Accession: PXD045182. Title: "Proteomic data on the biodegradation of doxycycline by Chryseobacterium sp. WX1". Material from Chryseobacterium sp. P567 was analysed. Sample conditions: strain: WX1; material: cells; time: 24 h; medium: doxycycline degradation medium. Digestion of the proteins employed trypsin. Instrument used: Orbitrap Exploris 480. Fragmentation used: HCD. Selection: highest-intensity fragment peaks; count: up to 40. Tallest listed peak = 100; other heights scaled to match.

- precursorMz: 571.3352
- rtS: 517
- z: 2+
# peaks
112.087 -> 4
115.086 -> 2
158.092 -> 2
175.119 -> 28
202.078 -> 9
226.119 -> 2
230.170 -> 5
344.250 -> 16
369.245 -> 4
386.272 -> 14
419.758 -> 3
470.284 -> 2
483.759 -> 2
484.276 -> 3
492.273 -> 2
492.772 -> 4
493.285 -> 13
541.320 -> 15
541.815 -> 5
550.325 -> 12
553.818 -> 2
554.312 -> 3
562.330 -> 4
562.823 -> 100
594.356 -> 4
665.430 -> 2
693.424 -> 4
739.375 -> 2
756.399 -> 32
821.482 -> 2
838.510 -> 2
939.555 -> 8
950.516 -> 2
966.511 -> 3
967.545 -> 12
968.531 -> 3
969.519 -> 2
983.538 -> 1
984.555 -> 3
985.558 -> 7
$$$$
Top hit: [TMT6plex]-RPQVQER (confidence 0.75)
Ions assigned:
112.087: imm. R-17
158.092: y1-17
175.119: y1
226.119: int PQ
230.170: tag ion
386.272: b1
419.758: b5^2+
484.276: b6^2+
562.330: p-18^2+
562.823: p-17^2+
594.356: b3-17
693.424: b4-17
739.375: y6-17
756.399: y6
821.482: b5-17
838.510: b5
939.555: a6
950.516: b6-17
967.545: b6